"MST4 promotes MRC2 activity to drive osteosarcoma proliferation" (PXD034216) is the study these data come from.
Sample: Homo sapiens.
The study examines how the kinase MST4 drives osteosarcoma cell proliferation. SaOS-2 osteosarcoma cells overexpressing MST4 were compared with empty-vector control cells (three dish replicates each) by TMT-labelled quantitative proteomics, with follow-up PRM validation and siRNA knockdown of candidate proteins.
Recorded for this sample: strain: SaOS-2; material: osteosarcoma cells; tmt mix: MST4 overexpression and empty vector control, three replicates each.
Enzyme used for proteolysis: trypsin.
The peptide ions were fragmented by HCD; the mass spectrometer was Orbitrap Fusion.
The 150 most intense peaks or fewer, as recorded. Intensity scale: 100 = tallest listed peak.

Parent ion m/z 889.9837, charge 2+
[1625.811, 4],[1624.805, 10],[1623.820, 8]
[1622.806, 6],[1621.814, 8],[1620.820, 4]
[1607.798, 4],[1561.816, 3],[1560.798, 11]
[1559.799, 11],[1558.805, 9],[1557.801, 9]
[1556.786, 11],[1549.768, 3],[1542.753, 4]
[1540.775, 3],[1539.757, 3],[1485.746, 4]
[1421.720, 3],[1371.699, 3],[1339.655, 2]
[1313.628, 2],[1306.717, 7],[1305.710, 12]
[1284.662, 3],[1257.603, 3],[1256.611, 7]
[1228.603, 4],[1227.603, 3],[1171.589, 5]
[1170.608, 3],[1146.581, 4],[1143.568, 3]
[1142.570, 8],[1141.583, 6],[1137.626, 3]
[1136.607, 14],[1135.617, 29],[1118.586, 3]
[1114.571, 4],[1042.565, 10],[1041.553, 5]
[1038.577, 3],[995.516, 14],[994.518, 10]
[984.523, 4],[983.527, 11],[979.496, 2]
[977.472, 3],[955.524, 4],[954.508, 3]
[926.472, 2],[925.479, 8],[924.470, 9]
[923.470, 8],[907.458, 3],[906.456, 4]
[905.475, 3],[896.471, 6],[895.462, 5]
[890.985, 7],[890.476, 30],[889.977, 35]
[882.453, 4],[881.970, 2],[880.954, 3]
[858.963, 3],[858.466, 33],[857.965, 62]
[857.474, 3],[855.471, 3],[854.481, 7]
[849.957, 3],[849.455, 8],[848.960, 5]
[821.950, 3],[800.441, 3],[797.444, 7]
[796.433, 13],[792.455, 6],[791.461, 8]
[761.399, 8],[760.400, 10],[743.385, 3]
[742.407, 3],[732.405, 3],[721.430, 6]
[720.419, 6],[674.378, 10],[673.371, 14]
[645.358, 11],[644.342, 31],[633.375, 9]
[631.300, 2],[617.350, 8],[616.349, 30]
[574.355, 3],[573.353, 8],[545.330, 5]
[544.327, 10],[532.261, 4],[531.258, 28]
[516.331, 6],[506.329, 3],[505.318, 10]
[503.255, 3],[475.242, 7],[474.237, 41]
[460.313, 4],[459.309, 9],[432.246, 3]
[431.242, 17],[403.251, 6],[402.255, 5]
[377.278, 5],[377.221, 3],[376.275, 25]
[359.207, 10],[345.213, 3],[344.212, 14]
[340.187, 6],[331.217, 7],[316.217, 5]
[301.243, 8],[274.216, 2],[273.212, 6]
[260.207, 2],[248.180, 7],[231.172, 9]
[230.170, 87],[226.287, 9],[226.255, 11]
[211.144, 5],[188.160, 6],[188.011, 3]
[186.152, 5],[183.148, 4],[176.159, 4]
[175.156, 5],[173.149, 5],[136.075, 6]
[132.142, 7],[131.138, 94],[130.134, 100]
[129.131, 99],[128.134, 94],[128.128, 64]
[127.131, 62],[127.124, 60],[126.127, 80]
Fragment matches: y1 376.275; y2 505.318; y3 633.375; y4 796.433; y6 1038.577; y7 1135.617; y9 1305.710; b1 359.207; b2 474.237; b3 531.258; b4 644.342; b6 854.481; b7 983.527; b8 1146.581; y3-NH3 616.349; y7-NH3 1118.586; b9-H2O 1256.611; a1 331.217; a3 503.255; a7 955.524; prec²⁺ 889.977; internal-PLE 340.187; immonium Y 136.075; tag ion 230.170; reporter ion 126.127; reporter ion 127.124; reporter ion 127.131; reporter ion 128.128; reporter ion 128.134; reporter ion 129.131; reporter ion 130.134; reporter ion 131.138; reporter ion iso1 132.142; tag ion iso1 231.172; y1 iso1 377.278; b2 iso1 475.242; b3 iso1 532.261; y3-NH3 iso1 617.350; y4 iso1 797.444; prec²⁺ iso1 890.476; prec²⁺ iso2 890.985; b7 iso1 984.523; y9 iso1 1306.717
Peptide call: (+229.16)-EN(+0.98)GLPLEYQEK(+229.16)
Reliability: confident, 99%
Modified residues: a TMT 6/10/11-plex tag on the N-terminus, deamidation on N2 and a TMT 6/10/11-plex tag on K11
Molecular formula: C74[13C]8H129N15[15N]2O26
Monoisotopic mass: 1777.9504 Da
Bonds covered: 10 of 10
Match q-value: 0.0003
Protein: Gamma-glutamylcyclotransferase (GGCT, O75223)
Taxon: Homo sapiens
Observed mass: 1777.953 Da
Stretches of unproven order: none